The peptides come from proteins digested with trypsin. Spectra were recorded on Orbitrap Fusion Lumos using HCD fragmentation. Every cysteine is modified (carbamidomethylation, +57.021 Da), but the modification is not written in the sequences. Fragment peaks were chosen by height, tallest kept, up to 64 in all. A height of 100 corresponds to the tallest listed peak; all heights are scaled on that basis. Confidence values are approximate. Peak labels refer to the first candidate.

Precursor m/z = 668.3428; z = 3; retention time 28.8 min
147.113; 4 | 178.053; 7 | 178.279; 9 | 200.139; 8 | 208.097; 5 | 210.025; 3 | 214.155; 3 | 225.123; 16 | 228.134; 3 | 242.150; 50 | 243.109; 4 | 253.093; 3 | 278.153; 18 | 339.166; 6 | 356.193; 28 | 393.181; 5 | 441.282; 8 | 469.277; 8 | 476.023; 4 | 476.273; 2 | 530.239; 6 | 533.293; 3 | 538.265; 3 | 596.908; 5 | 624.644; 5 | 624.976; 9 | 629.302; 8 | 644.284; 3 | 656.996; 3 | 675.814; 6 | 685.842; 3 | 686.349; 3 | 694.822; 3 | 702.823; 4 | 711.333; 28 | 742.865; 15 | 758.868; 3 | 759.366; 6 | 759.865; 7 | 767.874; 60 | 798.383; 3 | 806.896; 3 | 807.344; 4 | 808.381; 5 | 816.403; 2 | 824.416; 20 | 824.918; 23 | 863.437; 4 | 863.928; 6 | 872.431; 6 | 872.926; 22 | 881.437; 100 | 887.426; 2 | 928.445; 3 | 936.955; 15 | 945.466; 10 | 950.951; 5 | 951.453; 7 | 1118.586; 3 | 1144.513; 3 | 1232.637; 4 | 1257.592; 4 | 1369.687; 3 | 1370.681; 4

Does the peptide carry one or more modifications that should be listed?
No, none to report.

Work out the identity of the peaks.
147.113,y1 +K
278.153,y2 +M
393.181,y3 +D
530.239,y4 +H
644.284,y5 +N
807.344,y6 +Y
675.814,y11++
711.333,y12++ +A
767.874,y13++ +I
824.416,y14++ +I
881.437,y15++ +N
945.466,y16++ +Q
242.150,b2 +LQ
356.193,b3 +N
469.277,b4 +I
863.437,b15++
702.823,y12-NH3++
758.868,y13-H2O++
759.366,y13-NH3++
872.431,y15-H2O++
872.926,y15-NH3++
936.955,y16-NH3++
225.123,b2-NH3
339.166,b3-NH3
214.155,a2
441.282,a4
200.139,int. NI-CO
228.134,int. NI
243.109,int. QN
253.093,int. HD
759.865,y13-NH3++ isotope
824.918,y14++ isotope

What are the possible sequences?
LQNIIASRATQYNHDMK
Estimated confidence: 99%
Runners-up: none in contention

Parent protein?
Afadin- and alpha-actinin-binding protein (SSX2IP, Q9Y2D8, Homo sapiens), residues 183 to 199.

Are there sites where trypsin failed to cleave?
1: after R8.

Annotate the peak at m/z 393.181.
It is y3 at m/z 393.181: the last 3 residues (DMK), charge 1+.

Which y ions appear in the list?
y1, y2, y3, y4, y5, y6, y11, y12, y13, y14, y15 and y16.